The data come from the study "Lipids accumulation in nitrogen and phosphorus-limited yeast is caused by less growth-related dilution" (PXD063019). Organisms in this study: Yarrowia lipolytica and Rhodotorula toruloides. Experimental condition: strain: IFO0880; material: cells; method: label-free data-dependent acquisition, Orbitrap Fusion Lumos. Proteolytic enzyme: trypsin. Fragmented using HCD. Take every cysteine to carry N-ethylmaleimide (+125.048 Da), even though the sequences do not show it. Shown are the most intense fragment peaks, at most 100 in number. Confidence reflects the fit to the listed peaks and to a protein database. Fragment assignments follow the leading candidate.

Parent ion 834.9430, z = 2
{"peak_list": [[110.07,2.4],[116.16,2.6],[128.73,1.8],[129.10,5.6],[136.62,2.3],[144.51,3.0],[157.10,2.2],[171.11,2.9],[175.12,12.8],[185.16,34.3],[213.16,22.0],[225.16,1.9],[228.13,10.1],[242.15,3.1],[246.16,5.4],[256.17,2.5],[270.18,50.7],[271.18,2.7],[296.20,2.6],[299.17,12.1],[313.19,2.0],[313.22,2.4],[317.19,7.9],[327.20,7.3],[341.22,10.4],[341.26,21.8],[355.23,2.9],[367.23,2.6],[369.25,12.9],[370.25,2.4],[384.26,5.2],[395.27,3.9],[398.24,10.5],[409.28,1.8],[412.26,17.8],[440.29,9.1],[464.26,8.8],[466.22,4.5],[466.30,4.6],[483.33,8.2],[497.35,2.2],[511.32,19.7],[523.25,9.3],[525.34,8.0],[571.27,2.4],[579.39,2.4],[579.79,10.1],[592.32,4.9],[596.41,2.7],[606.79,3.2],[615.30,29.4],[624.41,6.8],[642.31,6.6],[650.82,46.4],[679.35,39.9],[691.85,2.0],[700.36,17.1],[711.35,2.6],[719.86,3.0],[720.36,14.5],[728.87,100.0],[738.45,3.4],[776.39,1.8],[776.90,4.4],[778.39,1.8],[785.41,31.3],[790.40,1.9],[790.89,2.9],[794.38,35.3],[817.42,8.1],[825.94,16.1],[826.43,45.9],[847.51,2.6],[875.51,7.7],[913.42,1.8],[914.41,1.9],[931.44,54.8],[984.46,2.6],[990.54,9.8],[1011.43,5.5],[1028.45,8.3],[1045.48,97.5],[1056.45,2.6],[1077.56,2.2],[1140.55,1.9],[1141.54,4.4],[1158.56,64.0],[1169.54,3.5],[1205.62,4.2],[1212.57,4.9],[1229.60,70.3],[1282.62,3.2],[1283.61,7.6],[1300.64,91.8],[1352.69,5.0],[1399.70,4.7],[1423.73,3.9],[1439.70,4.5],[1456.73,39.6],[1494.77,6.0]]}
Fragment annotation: 175.12: y1+ +R; 246.16: y2+ +A; 317.19: y3+ +A; 464.26: y4+ +F; 592.32: y5+ +Q; 679.35: y6+ +S; 794.38: y7+ +D; 931.44: y8+ +H; 466.22: y8++; 1045.48: y9+ +N; 523.25: y9++; 1158.56: y10+ +L; 579.79: y10++; 1229.60: y11+ +A; 615.30: y11++; 1300.64: y12+ +A; 650.82: y12++; 1399.70: y13+ +V; 700.36: y13++; 1456.73: y14+ +G; 728.87: y14++; 785.41: y15++ +I; 213.16: b2+ +VI; 270.18: b3+ +G; 369.25: b4+ +V; 440.29: b5+ +A; 511.32: b6+ +A; 624.41: b7+ +L; 738.45: b8+ +N; 875.51: b9+ +H; 990.54: b10+ +D; 1077.56: b11+ +S; 1205.62: b12+ +Q; 1352.69: b13+ +F; 1423.73: b14+ +A; 1494.77: b15+ +A; 913.42: y8-H2O+; 914.41: y8-NH3+; 1028.45: y9-NH3+; 1140.55: y10-H2O+; 1141.54: y10-NH3+; 571.27: y10-NH3++; 1212.57: y11-NH3+; 606.79: y11-NH3++; 1282.62: y12-H2O+; 1283.61: y12-NH3+; 642.31: y12-NH3++; 691.85: y13-NH3++; 1439.70: y14-NH3+; 719.86: y14-H2O++; 720.36: y14-NH3++; 776.90: y15-NH3++; 185.16: a2+; 341.26: a4+; 483.33: a6+; 596.41: a7+; 847.51: a9+; 825.94: precursor-H2O++; 826.43: precursor-NH3++; 129.10: int(GV-CO); 157.10: int(GV); 171.11: int(IG); 228.13: int(LN); 242.15: int(VAA); 256.17: int(AAL); 299.17: int(ALN); 341.22: int(IGVA); 355.23: int(VAAL); 110.07: Imm-H
Call: VIGVAALNHDSQFAAR
Reliability: firm
Elemental formula: C73H117N23O22; Theoretical neutral mass: 1667.8744 Da; Mass error: -1.7 ppm; Matched intensity: 91%; Bond coverage: 15 of 15; Order taken from the database: none